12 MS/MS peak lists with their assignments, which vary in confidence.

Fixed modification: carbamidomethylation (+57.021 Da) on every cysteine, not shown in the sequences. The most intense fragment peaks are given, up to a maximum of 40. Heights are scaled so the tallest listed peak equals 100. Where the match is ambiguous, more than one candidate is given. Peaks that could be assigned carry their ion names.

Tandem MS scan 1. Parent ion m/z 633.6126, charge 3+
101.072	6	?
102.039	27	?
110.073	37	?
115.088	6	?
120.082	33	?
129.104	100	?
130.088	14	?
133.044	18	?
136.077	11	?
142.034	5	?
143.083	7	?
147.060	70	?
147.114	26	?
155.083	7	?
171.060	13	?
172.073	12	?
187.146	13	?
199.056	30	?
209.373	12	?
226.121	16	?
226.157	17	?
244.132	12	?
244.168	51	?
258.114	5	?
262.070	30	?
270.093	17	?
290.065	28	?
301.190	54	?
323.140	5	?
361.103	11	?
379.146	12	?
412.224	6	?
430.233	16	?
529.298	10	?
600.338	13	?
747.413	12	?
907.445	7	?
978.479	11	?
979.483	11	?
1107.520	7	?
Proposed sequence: none found
Neutral mass: 1897.816 Da

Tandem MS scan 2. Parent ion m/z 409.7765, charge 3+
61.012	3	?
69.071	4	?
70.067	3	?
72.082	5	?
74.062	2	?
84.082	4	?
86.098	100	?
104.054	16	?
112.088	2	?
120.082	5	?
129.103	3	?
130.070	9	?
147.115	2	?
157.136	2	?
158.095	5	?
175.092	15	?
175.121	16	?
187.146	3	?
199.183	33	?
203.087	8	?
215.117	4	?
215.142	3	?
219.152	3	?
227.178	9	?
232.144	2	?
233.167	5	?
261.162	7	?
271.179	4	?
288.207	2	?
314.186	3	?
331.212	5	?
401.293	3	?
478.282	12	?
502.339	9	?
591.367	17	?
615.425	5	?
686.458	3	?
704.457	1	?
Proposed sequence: no reliable match
Neutral mass: 1226.308 Da

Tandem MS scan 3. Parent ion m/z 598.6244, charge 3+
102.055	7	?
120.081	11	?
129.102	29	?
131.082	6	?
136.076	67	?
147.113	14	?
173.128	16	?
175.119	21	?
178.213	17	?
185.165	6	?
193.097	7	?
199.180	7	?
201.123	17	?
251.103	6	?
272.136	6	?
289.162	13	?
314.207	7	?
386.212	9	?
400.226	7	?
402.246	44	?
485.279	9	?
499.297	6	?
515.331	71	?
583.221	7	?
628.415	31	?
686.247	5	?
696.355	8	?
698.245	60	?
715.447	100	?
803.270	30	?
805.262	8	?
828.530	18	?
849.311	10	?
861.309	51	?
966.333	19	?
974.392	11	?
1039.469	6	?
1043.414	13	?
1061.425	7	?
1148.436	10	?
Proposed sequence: no confident match
Neutral mass: 1792.851 Da

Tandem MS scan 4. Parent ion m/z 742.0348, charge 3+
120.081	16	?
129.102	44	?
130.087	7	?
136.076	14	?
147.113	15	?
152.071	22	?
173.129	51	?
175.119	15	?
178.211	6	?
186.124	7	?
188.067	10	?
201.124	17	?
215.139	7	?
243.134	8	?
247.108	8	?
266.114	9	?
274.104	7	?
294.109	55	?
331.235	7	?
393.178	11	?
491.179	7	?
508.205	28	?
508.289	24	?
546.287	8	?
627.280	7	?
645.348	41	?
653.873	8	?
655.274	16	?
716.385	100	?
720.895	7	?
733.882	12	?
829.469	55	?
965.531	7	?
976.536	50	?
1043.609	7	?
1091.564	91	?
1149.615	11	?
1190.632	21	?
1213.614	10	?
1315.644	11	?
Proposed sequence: no peptide assigned
Neutral mass: 2223.083 Da

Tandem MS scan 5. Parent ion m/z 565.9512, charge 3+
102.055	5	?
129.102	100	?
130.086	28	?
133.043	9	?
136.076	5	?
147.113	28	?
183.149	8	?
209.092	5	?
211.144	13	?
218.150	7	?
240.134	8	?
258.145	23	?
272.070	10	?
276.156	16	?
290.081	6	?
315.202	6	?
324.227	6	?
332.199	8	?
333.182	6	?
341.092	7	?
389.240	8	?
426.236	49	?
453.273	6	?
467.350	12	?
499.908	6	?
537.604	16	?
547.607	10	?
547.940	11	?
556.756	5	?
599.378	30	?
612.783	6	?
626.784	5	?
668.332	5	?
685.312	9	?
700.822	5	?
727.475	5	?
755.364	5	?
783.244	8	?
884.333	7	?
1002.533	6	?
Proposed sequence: none found
Neutral mass: 1694.832 Da

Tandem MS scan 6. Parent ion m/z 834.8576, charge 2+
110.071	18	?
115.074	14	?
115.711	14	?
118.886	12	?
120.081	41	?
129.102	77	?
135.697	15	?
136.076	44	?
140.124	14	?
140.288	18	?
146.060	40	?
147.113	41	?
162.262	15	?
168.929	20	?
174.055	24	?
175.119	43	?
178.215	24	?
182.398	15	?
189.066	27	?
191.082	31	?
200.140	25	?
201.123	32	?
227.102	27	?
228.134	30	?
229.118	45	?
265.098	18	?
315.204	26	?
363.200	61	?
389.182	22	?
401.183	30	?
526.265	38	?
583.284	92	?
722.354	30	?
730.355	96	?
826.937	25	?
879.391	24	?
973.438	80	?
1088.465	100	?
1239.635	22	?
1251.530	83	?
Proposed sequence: unknown
Neutral mass: 1667.701 Da

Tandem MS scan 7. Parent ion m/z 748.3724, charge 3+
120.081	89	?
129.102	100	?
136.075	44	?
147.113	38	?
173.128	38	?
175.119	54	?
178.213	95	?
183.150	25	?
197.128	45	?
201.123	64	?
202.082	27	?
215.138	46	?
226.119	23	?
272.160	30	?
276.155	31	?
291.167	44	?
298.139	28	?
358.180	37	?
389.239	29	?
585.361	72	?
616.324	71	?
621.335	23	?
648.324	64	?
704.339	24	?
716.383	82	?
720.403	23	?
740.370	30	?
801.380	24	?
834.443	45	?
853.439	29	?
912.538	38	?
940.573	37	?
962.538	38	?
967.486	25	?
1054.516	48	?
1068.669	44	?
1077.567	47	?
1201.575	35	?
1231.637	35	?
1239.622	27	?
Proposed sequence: none found
Neutral mass: 2242.095 Da

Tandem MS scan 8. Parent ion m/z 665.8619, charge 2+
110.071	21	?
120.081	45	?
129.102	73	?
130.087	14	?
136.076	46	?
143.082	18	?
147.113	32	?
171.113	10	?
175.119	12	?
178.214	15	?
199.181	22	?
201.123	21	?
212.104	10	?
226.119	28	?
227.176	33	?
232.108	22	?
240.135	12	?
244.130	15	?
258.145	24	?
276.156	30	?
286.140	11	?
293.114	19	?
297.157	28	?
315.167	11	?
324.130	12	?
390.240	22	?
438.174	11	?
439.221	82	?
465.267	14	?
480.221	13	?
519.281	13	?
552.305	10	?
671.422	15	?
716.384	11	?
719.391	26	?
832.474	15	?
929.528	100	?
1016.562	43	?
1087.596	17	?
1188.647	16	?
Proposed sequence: unassigned
Neutral mass: 1329.709 Da

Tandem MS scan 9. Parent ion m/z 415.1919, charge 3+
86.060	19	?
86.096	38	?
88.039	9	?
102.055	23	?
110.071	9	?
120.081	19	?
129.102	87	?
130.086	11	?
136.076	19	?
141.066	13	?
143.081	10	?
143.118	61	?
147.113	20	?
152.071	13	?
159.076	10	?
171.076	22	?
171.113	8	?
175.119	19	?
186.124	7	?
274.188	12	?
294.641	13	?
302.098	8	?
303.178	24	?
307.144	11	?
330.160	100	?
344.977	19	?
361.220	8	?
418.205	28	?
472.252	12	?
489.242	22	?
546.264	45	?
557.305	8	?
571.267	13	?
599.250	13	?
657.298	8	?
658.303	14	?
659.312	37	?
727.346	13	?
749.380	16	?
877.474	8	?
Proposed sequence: no reliable match
Neutral mass: 1242.554 Da

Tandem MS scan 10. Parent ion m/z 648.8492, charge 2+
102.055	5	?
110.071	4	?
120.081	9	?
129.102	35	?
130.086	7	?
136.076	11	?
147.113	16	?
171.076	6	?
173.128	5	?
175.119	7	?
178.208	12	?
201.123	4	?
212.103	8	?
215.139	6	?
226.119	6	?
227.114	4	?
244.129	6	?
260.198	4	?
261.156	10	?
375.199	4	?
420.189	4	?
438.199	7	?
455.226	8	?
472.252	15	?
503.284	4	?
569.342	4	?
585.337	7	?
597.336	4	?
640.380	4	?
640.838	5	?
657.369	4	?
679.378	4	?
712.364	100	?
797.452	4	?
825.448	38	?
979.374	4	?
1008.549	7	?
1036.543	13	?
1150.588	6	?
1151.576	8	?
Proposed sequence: not identified
Neutral mass: 1295.684 Da

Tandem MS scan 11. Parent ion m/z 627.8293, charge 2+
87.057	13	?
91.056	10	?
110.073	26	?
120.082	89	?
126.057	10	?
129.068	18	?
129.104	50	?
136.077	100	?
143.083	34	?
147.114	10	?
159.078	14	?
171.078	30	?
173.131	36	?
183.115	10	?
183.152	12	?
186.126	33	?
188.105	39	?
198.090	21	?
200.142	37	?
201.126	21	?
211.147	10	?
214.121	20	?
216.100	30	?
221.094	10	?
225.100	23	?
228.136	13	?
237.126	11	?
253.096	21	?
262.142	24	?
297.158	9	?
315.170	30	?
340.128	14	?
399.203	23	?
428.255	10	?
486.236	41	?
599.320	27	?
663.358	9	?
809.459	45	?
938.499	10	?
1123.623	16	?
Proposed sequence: no peptide assigned
Neutral mass: 1253.644 Da

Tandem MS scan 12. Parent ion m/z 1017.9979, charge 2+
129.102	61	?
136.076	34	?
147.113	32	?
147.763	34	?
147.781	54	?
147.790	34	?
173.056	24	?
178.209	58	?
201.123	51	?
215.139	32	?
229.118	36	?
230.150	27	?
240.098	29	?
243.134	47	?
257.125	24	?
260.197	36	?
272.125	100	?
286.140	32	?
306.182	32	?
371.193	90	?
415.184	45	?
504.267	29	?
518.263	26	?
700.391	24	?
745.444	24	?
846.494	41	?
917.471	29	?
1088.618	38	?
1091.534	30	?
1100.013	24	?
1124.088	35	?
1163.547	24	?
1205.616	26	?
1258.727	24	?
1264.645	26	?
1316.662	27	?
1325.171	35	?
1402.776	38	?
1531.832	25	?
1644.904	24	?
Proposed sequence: no peptide assigned
Neutral mass: 2033.981 Da

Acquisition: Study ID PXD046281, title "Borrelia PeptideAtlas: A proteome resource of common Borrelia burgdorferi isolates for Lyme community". Origin (species): Borreliella burgdorferi. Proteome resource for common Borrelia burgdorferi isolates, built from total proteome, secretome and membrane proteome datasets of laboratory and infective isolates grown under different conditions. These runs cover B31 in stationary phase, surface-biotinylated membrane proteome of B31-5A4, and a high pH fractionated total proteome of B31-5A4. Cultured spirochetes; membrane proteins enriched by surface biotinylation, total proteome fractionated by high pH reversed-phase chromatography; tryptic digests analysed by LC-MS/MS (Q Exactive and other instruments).